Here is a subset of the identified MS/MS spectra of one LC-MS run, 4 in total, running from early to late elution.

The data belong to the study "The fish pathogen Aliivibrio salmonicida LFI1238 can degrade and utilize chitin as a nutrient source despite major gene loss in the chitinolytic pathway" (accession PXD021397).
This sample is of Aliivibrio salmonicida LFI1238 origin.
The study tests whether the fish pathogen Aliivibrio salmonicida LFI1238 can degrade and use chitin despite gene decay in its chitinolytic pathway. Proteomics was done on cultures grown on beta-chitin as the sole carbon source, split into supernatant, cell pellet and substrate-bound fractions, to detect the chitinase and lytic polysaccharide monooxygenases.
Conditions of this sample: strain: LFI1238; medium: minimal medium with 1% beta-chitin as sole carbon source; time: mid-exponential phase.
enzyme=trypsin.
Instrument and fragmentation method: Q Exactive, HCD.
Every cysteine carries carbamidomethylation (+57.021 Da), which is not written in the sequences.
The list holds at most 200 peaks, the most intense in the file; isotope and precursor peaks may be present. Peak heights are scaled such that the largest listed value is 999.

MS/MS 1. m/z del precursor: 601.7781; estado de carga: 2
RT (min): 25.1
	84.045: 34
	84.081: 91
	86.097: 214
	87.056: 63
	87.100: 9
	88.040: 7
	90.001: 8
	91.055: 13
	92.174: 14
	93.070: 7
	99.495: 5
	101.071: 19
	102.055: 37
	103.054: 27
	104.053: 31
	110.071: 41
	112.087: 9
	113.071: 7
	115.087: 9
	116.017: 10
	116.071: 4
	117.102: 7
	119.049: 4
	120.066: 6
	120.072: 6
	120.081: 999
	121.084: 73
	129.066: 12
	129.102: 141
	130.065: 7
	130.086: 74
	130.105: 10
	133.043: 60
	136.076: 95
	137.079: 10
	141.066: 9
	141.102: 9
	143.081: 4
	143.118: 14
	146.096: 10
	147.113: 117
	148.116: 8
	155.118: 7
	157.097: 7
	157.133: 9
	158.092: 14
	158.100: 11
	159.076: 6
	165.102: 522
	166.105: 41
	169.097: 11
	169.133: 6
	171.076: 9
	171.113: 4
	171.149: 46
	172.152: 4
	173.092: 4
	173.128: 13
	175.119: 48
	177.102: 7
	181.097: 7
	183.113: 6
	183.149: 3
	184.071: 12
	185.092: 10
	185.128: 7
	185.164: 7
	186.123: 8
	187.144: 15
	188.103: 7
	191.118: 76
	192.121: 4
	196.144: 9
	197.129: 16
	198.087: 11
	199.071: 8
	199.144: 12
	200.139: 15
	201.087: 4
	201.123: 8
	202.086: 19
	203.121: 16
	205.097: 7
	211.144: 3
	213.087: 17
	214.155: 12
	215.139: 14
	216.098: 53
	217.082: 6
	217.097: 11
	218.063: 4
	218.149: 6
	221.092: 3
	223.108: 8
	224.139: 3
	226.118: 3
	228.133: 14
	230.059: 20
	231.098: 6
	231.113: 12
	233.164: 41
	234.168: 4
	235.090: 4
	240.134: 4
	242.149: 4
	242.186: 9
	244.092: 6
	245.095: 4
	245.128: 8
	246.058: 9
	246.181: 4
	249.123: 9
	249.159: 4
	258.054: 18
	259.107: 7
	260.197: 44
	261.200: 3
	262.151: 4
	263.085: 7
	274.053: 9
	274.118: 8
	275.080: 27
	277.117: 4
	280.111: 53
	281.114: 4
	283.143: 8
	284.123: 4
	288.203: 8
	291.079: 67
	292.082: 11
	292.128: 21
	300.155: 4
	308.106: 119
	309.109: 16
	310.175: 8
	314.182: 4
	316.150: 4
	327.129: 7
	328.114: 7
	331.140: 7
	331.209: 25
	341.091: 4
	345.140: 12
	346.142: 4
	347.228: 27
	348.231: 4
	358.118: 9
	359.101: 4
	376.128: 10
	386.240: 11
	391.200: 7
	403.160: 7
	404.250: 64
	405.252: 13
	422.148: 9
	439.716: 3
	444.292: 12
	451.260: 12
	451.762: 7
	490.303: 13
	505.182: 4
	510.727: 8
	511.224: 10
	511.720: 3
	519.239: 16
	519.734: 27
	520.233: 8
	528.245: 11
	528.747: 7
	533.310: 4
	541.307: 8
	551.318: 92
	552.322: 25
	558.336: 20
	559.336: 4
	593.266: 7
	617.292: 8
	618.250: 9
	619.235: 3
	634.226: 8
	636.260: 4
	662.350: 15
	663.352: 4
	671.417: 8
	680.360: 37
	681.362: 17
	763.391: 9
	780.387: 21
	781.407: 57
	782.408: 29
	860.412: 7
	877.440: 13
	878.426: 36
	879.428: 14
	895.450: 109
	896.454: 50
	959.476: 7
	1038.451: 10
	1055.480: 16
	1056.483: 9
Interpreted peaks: 147.11 -> y1 +K | 260.20 -> y2 +L | 347.23 -> y3 +S | 404.25 -> y4 +G | 551.32 -> y5 +F | 680.36 -> y6 +E | 781.41 -> y7 +T | 895.45 -> y8 +N | 1055.48 -> y9 +C | 528.25 -> y9^2+ | 308.11 -> b2 +FC | 422.15 -> b3 +N | 129.10 -> y1-18 | 130.09 -> y1-17 | 242.19 -> y2-18 | 386.24 -> y4-18 | 533.31 -> y5-18 | 662.35 -> y6-18 | 763.39 -> y7-18 | 877.44 -> y8-18 | 878.43 -> y8-17 | 439.72 -> y8-17^2+ | 519.24 -> y9-18^2+ | 519.73 -> y9-17^2+ | 505.18 -> b4-18 | 634.23 -> b5-18 | 280.11 -> a2 | 593.27 -> precursor-17^2+ | 173.13 -> internal SL-28 | 177.10 -> internal FG-28 | 183.11 -> internal SL-18 | 188.10 -> internal NT-28 | 198.09 -> internal NT-18 | 201.12 -> internal SL | 205.10 -> internal FG | 213.09 -> internal TE-18 | 216.10 -> internal NT | 231.10 -> internal TE | 249.12 -> internal EF-28 | 259.11 -> internal EF-18 | 274.12 -> internal FGS-18 | 275.08 -> internal CN | 277.12 -> internal EF | 292.13 -> internal FGS | 327.13 -> internal NTE-18 | 345.14 -> internal NTE | 358.12 -> internal CNT-18 | 376.13 -> internal CNT | 84.05 -> imm(E-18) | 84.08 -> imm(K-17) | 86.10 -> imm(L/I) | 87.06 -> imm(N) | 102.06 -> imm(E) | 120.08 -> imm(F) | 133.04 -> imm(C(cam)) | 87.10 -> imm(L/I) isotope | 121.08 -> imm(F) isotope | 130.11 -> y1-18 isotope | 148.12 -> y1 isotope | 261.20 -> y2 isotope | 281.11 -> a2 isotope | 309.11 -> b2 isotope | 346.14 -> internal NTE isotope | 348.23 -> y3 isotope | 405.25 -> y4 isotope | 520.23 -> y9-17^2+ isotope | 528.75 -> y9^2+ isotope | 552.32 -> y5 isotope | 663.35 -> y6-18 isotope | 681.36 -> y6 isotope | 782.41 -> y7 isotope | 879.43 -> y8-17 isotope | 896.45 -> y8 isotope | 1056.48 -> y9 isotope
First choice: FCNTEFGSLK (very strong, 99%)
Chemical formula: C53H79N13O17S
Bonds covered: 9 of 9
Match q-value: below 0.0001
Species: Aliivibrio salmonicida
Neutral mass: 1201.542 Da
Order not fixed by the main ion series: none
Apparently also in the isolation window: VVDDNHNYKNDTGMELNLGVR, charge 4, m/z 601.54; its peaks: 175.12 -> y1 | 199.14 -> b2 | 331.21 -> y3 | 444.29 -> y4 | 558.34 -> y5 | 671.42 -> y6

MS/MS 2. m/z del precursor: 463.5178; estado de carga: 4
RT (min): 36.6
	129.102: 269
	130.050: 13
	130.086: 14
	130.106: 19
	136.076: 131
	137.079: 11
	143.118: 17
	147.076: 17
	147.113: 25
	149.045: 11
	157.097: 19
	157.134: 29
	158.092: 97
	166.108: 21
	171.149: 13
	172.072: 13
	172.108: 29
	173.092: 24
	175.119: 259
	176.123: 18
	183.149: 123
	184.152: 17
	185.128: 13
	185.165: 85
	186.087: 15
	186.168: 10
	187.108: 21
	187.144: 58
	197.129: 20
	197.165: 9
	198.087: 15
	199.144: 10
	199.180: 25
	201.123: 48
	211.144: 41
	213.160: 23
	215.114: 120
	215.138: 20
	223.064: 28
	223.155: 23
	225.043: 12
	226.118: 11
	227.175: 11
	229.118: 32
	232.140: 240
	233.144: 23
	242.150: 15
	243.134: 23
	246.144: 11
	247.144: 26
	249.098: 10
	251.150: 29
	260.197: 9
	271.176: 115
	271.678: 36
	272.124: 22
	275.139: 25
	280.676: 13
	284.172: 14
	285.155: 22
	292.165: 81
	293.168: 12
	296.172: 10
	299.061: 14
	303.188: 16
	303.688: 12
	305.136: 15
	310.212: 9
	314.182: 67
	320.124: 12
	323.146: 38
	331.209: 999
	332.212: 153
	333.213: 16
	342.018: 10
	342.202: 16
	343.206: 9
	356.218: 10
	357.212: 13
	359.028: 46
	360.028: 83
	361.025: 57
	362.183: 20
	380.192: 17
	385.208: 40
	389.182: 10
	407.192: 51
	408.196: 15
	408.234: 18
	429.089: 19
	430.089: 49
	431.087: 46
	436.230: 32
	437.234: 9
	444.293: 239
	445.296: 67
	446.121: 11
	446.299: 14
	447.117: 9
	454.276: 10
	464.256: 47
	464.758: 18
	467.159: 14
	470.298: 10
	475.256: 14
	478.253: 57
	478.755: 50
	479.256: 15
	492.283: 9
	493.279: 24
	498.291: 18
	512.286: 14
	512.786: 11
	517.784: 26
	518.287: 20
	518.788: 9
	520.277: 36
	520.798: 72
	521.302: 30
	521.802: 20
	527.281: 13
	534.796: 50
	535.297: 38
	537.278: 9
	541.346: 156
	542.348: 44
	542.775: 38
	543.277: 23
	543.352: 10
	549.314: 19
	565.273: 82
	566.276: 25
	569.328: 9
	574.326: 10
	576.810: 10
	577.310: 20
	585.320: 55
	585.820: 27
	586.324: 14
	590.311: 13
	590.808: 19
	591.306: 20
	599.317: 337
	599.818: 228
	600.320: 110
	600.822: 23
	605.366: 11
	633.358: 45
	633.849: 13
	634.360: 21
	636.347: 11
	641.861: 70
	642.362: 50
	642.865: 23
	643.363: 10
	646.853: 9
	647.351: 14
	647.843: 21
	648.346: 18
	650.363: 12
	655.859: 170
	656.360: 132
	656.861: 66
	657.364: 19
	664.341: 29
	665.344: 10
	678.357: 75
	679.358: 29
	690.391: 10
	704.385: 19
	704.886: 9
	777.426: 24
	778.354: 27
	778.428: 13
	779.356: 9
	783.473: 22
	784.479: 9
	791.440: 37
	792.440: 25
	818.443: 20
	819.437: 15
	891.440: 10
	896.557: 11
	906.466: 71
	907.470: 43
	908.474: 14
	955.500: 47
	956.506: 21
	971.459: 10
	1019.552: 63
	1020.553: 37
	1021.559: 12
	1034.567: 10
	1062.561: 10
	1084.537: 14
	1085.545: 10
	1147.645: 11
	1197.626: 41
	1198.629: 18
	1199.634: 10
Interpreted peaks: 175.12 -> y1 +R | 232.14 -> y2 +G | 331.21 -> y3 +V | 166.11 -> y3^2+ | 444.29 -> y4 +I | 541.35 -> y5 +P | 271.18 -> y5^2+ | 783.47 -> y7 +EL | 896.56 -> y8 +I | 292.17 -> b2 +YK | 407.19 -> b3 +D | 520.28 -> b4 +L | 633.36 -> b5 +I | 818.44 -> b7 +GQ | 955.50 -> b8 +H | 478.25 -> b8^2+ | 534.80 -> b9^2+ +I | 1197.63 -> b10 +E | 599.32 -> b10^2+ | 655.86 -> b11^2+ +L | 704.39 -> b12^2+ +P | 158.09 -> y1-17 | 215.11 -> y2-17 | 314.18 -> y3-17 | 275.14 -> b2-17 | 389.18 -> b3-18 | 590.31 -> b10-18^2+ | 590.81 -> b10-17^2+ | 646.85 -> b11-18^2+ | 647.35 -> b11-17^2+ | 492.28 -> a4 | 605.37 -> a5 | 129.10 -> internal VG-28 | 157.10 -> internal VG | 183.15 -> internal LP-28 | 185.17 -> internal IV-28 | 186.09 -> internal GQ | 199.18 -> internal LI-28 | 201.12 -> internal DL-28 | 211.14 -> internal LP | 213.16 -> internal IV | 215.14 -> internal IE-28 | 223.16 -> internal HI-28 | 227.18 -> internal LI | 229.12 -> internal DL | 243.13 -> internal IE | 251.15 -> internal HI | 310.21 -> internal PIV | 323.15 -> internal GQH | 342.20 -> internal DLI | 356.22 -> internal IEL | 357.21 -> internal KDL | 362.18 -> internal HIE-18 | 380.19 -> internal HIE | 436.23 -> internal IGQH | 470.30 -> internal KDLI | 493.28 -> internal HIEL | 136.08 -> imm(Y) | 130.11 -> internal VG-28 isotope | 137.08 -> imm(Y) isotope | 176.12 -> y1 isotope | 184.15 -> internal LP-28 isotope | 186.17 -> internal IV-28 isotope | 233.14 -> y2 isotope | 271.68 -> y5^2+ isotope | 293.17 -> b2 isotope | 332.21 -> y3 isotope | 333.21 -> y3 2nd isotope | 408.20 -> b3 isotope | 437.23 -> internal IGQH isotope | 445.30 -> y4 isotope | 446.30 -> y4 2nd isotope | 478.76 -> b8^2+ isotope | 479.26 -> b8^2+ 2nd isotope | 535.30 -> b9^2+ isotope | 542.35 -> y5 isotope | 543.35 -> y5 2nd isotope | 591.31 -> b10-17^2+ isotope | 599.82 -> b10^2+ isotope | 600.32 -> b10^2+ 2nd isotope | 600.82 -> b10^2+ 3rd isotope | 634.36 -> b5 isotope | 656.36 -> b11^2+ isotope | 656.86 -> b11^2+ 2nd isotope | 657.36 -> b11^2+ 3rd isotope | 704.89 -> b12^2+ isotope | 784.48 -> y7 isotope | 956.51 -> b8 isotope | 1198.63 -> b10 isotope | 1199.63 -> b10 2nd isotope
First choice: YKDLIGQHIELPIVGR (very strong, 99%)
Chemical formula: C85H139N23O23
Bonds covered: 13 of 15
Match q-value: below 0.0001
Species: Aliivibrio salmonicida
Neutral mass: 1850.042 Da
Order not fixed by the main ion series: Y1-K2, G6-Q7

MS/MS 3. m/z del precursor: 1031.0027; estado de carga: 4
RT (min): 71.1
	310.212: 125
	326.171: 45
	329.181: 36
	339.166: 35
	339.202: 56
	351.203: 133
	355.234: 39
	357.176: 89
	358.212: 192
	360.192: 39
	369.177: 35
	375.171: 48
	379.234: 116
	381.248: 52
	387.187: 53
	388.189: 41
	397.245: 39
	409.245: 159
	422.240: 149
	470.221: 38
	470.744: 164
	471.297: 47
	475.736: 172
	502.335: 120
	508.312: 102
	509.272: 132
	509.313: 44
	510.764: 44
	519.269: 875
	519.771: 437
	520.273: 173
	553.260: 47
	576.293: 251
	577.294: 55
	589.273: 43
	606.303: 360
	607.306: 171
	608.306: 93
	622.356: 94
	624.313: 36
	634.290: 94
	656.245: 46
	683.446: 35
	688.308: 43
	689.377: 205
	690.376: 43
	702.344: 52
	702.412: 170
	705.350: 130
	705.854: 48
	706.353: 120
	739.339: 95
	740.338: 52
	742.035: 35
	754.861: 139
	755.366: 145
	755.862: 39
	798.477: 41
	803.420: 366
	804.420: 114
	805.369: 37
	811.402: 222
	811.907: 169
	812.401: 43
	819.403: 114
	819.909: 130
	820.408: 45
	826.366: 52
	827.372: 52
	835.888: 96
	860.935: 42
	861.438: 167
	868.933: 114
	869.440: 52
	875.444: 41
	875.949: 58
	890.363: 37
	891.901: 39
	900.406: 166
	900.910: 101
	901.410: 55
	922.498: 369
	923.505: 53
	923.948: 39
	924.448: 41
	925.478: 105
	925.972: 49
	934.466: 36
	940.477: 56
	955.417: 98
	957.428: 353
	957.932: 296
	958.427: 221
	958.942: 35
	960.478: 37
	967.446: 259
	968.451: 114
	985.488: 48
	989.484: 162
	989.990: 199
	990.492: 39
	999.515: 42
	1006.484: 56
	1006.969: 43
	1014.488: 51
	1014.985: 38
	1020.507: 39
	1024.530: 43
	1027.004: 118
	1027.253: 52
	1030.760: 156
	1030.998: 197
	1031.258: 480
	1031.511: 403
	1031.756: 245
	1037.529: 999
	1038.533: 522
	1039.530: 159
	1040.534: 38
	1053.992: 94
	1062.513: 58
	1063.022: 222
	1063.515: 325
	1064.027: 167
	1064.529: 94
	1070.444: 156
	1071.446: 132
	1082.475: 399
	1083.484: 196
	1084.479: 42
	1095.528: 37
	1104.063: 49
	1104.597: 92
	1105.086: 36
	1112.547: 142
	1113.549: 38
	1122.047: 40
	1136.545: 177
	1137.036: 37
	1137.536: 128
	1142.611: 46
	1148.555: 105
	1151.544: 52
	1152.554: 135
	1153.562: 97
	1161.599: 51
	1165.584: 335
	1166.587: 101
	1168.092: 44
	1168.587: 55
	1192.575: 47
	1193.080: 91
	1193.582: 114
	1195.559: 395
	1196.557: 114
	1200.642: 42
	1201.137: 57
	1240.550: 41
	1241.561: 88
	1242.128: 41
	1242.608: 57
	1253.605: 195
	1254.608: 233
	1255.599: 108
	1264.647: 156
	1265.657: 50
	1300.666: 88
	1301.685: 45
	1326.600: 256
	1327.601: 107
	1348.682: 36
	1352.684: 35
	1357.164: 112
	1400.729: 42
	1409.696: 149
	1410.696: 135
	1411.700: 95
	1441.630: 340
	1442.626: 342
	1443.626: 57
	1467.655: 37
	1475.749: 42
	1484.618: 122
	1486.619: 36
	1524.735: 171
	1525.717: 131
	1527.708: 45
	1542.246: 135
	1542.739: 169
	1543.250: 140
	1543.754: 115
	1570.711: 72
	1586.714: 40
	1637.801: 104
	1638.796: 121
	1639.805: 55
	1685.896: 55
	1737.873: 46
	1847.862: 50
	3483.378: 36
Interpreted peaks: 502.34 -> y4 | 702.41 -> y6 +AE | 922.50 -> y8 +GY | 1037.53 -> y9 +D | 519.27 -> y9^2+ | 1165.58 -> y10 +Q | 1264.65 -> y11 +V | 875.44 -> y16^2+ | 509.27 -> b5 | 622.36 -> b6 +L | 1847.86 -> b16 | 1062.51 -> b18^2+ +YL | 1020.51 -> y9-17 | 1148.56 -> y10-17 | 624.31 -> y11-17^2+ | 1475.75 -> y14-64 | 1685.90 -> y16-64 | 1192.58 -> y21-18^2+ | 1193.08 -> y21-17^2+ | 1053.99 -> b18-17^2+ | 310.21 -> a3 | 1031.00 -> precursor^4+ | 339.20 -> internal PIGA | 375.17 -> internal M[+15.9949]VQ | 519.77 -> y9^2+ isotope | 520.27 -> y9^2+ 2nd isotope | 875.95 -> y16^2+ isotope | 923.51 -> y8 isotope | 1038.53 -> y9 isotope | 1039.53 -> y9 2nd isotope | 1040.53 -> y9 3rd isotope | 1166.59 -> y10 isotope | 1193.58 -> y21-17^2+ isotope | 1265.66 -> y11 isotope
First choice: [-17.0265]-QLINGLVDAWVHTCEQYLTM[+15.9949]PIGAM[+15.9949]VQDGYAETLLR (strong, 90%)
Chemical formula: C182H282N46O57S3
Bonds covered: 11 of 35
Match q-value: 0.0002
Species: Aliivibrio salmonicida
Neutral mass: 4119.982 Da
Order not fixed by the main ion series: Q1-G5, V7-Q16, Y17-L18, T19-M20, P21-M25, G29-Y30, A31-E32, T33-R36

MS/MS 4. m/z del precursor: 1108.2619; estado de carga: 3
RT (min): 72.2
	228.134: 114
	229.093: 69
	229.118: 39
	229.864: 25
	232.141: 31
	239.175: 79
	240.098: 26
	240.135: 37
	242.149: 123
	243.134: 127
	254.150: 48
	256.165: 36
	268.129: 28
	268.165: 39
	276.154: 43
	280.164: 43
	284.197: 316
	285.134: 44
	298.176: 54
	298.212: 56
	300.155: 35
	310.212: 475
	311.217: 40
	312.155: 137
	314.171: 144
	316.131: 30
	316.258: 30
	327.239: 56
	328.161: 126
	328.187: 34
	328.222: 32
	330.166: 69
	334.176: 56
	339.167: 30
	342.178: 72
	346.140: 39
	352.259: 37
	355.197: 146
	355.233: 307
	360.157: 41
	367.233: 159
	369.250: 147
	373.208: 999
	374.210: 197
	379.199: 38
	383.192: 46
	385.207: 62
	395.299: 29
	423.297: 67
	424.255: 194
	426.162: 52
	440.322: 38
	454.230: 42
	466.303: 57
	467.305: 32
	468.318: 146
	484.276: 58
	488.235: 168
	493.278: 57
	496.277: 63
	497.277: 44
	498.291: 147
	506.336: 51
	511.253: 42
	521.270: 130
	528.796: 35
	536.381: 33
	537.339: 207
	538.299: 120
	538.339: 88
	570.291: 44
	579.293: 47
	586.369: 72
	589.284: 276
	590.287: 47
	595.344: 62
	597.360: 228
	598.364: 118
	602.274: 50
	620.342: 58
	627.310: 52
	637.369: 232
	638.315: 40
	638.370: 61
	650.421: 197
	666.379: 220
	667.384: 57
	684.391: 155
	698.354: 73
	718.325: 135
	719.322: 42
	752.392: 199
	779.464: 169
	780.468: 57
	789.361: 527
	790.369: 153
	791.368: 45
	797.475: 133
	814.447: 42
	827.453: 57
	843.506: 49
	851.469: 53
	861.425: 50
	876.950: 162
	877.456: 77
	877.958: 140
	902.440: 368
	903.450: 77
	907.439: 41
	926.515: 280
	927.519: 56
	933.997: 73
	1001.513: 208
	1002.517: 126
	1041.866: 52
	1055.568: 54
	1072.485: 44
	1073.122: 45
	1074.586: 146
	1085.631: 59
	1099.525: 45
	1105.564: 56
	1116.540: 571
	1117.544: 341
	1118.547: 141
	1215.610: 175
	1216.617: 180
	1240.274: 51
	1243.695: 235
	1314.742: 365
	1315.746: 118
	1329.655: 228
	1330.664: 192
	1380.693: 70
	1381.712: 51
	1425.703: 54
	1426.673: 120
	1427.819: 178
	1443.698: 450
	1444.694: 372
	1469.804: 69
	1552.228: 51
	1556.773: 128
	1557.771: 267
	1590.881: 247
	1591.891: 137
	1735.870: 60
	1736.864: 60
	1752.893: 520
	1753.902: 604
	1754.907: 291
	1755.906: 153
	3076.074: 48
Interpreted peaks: 276.15 -> y2 +EK | 373.21 -> y3 +P | 488.24 -> y4 +D | 589.28 -> y5 +T | 718.33 -> y6 +E | 789.36 -> y7 +A | 902.44 -> y8 +I | 1001.51 -> y9 +V | 1116.54 -> y10 +D | 1215.61 -> y11 +V | 1329.66 -> y12 +N | 1443.70 -> y13 +N | 1556.77 -> y14 +I | 1752.89 -> y16 +PV | 876.95 -> y16^2+ | 284.20 -> b3 +LAV | 355.23 -> b4 +A | 468.32 -> b5 +L | 597.36 -> b6 +E | 684.39 -> b7 +S | 797.48 -> b8 +I | 926.52 -> b9 +E | 355.20 -> y3-18 | 1099.53 -> y10-17 | 1426.67 -> y13-17 | 1735.87 -> y16-17 | 666.38 -> b7-18 | 779.46 -> b8-18 | 1055.57 -> b10-18 | 327.24 -> a4 | 440.32 -> a5 | 228.13 -> internal IN | 229.09 -> internal NN | 242.15 -> internal AVA | 243.13 -> internal LE | 280.16 -> internal TPV-18 | 298.18 -> internal TPV | 310.21 -> internal PVL | 312.16 -> internal LES-18 | 314.17 -> internal ALE | 328.16 -> internal NNV | 328.19 -> internal DVI | 330.17 -> internal LES | 342.18 -> internal INN | 385.21 -> internal STPV | 423.30 -> internal LPVI | 424.26 -> internal PVIN | 506.34 -> internal PVLPV | 538.30 -> internal PVINN | 637.37 -> internal PVINNV | 311.22 -> internal PVL isotope | 374.21 -> y3 isotope | 590.29 -> y5 isotope | 598.36 -> b6 isotope | 638.37 -> internal PVINNV isotope | 667.38 -> b7-18 isotope | 780.47 -> b8-18 isotope | 790.37 -> y7 isotope | 791.37 -> y7 2nd isotope | 877.46 -> y16^2+ isotope | 877.96 -> y16^2+ 2nd isotope | 903.45 -> y8 isotope | 927.52 -> b9 isotope | 1002.52 -> y9 isotope | 1117.54 -> y10 isotope | 1118.55 -> y10 2nd isotope | 1216.62 -> y11 isotope | 1330.66 -> y12 isotope | 1444.69 -> y13 isotope | 1736.86 -> y16-17 isotope | 1753.90 -> y16 isotope | 1754.91 -> y16 2nd isotope | 1755.91 -> y16 3rd isotope
First choice: LAVALESIEFSTPVLPVINNVDVIAETDPEK (very strong, 99%)
Chemical formula: C150H244N34O50
Bonds covered: 21 of 30
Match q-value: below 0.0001
Species: Aliivibrio salmonicida
Neutral mass: 3321.764 Da
Order not fixed by the main ion series: L1-V3, F10-L15, P16-V17, E30-K31